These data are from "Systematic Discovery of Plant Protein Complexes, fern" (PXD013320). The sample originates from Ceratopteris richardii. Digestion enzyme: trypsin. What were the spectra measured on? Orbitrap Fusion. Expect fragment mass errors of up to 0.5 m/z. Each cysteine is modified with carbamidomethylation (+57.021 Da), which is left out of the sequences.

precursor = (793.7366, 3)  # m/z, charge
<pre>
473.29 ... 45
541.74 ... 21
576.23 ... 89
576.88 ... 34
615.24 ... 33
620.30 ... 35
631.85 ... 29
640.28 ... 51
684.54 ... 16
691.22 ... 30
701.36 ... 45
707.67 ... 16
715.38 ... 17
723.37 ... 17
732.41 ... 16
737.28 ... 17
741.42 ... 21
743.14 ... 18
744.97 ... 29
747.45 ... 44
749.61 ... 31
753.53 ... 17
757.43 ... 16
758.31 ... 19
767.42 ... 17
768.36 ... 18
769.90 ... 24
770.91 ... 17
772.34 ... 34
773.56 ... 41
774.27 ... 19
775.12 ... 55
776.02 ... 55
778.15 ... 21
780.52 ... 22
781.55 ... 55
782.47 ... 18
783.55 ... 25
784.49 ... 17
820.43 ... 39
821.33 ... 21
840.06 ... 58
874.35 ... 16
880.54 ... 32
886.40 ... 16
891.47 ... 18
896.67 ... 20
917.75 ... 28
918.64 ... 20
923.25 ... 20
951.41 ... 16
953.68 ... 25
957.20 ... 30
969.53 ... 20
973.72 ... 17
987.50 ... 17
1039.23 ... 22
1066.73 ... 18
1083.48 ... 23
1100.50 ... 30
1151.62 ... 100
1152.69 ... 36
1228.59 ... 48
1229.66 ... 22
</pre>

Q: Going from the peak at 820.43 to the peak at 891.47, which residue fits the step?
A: Spacing 71.04 -> alanine (A), residue mass 71.04.

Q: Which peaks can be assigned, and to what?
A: {"473.29": "y4", "620.30": "y5", "820.43": "y7", "891.47": "y8", "1151.62": "y10", "576.23": "y10++", "640.28": "y11++", "747.45": "y13++", "840.06": "y15++", "896.67": "y16++", "953.68": "y17++", "701.36": "b7", "886.40": "b9", "987.50": "b10", "1100.50": "b11", "1228.59": "b12", "615.24": "b12++", "744.97": "b14++", "780.52": "b15++", "880.54": "b17++", "1039.23": "b20++", "541.74": "b11-H2O++", "1083.48": "y20++ or b11-NH3", "821.33": "y7 13C", "1152.69": "y10 13C", "1229.66": "b12 13C"}

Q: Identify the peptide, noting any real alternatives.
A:
  VDSATNINATIQPYAEAFGLQR (confidence 0.99)

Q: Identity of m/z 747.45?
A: m/z 747.45: y13++, the last 13 residues (TIQPYAEAFGLQR), charge 2+.

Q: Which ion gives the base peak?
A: Ion: y10. m/z: 1151.62. Corresponds to the last 10 residues (PYAEAFGLQR), charge 1+.

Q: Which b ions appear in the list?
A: b7, b9, b10, b11, b12, b14, b15, b17 and b20.